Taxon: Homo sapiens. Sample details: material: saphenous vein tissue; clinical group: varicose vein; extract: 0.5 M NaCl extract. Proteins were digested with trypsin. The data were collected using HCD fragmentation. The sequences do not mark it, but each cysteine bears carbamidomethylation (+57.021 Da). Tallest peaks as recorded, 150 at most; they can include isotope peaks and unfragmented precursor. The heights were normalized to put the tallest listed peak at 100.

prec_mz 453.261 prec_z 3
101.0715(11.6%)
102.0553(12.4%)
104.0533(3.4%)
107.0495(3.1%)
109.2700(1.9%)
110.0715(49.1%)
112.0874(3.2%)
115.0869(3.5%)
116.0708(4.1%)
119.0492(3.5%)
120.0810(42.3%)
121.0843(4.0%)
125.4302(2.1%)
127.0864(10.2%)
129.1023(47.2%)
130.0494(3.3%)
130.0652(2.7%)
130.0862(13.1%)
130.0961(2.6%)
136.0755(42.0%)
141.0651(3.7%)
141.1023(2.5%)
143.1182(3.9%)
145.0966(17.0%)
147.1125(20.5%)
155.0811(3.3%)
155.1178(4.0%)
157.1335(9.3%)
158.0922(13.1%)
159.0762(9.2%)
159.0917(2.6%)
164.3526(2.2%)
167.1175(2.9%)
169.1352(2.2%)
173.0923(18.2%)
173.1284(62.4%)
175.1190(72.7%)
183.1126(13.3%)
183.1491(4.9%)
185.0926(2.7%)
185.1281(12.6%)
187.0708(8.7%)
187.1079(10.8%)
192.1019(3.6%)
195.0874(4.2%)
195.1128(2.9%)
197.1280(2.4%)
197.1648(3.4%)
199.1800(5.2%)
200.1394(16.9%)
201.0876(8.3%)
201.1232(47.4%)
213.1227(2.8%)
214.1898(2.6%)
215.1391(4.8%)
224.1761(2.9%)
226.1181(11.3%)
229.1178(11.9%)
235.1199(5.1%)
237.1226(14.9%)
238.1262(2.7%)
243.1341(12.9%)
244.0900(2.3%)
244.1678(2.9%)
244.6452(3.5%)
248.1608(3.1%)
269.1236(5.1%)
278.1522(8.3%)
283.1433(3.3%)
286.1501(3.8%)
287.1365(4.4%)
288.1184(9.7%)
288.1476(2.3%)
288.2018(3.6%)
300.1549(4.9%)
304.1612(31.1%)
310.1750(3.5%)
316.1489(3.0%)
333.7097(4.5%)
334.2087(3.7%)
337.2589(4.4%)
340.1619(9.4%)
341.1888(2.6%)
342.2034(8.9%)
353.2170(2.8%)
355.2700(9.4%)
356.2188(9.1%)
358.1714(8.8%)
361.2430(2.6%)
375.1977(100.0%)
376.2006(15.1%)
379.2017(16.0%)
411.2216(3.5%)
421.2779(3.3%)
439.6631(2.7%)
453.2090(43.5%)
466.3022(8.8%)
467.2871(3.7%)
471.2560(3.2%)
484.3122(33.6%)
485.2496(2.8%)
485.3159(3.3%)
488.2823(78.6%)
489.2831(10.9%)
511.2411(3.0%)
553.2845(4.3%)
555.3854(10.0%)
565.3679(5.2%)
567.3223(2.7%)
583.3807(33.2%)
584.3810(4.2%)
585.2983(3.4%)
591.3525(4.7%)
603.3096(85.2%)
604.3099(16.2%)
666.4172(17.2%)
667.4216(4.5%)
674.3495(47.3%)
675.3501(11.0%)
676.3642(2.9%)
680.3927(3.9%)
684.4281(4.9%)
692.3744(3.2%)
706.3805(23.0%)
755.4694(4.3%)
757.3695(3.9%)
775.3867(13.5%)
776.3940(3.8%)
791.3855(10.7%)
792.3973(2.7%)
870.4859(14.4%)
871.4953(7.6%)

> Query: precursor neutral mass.
From (m/z − 1.00728) × 3 we get 1356.761 Da.

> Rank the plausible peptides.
{"KLLEVTADLAER": "very strong"}

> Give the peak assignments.
375.1977: y3
603.3096: y5
488.2823: y4
175.1190: y1
173.1284: internal VT-CO
201.1232: internal VT
674.3495: y6
484.3122: b4
583.3807: b5
304.1612: y2
173.0923: internal TA
666.4172: b6-H2O
145.0966: internal TA-CO
604.3099: y5 isotope
376.2006: y3 isotope
870.4859: b8
775.3867: y7
183.1126: internal VT-H2O
158.0922: y1-NH3
243.1341: internal LE
185.1281: internal LA
102.0553: immonium E
229.1178: internal EV
675.3501: y6 isotope
489.2831: y4 isotope
555.3854: a5
288.1184: internal TAD
355.2700: b3
157.1335: internal LA-CO
159.0762: internal AD-CO
356.2188: internal LLE
342.2034: internal LEV
466.3022: b4-H2O
358.1714: y3-NH3
187.0708: internal AD
201.0876: internal AE
871.4953: b8 isotope
565.3679: b5-H2O
684.4281: b6
300.1549: internal ADL
215.1391: internal LE-CO
667.4216: b6-H2O isotope
333.7097: b6-H2O^2+
287.1365: y2-NH3
337.2589: b3-H2O
755.4694: b7
584.3810: b5 isotope
286.1501: y2-H2O
776.3940: y7 isotope
334.2087: b6-H2O^2+ isotope
467.2871: b4-NH3
244.6452: y4^2+
585.2983: y5-H2O
485.3159: b4 isotope
155.0811: internal TA-H2O
112.0874: immonium R-NH3
471.2560: y4-NH3
224.1761: b2-H2O
214.1898: a2
169.1352: b3-H2O^2+

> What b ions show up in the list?
b3, b4, b5, b6, b7 and b8.

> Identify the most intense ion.
Peak m/z 375.1977 -> y3: the last 3 residues (AER), charge 1+.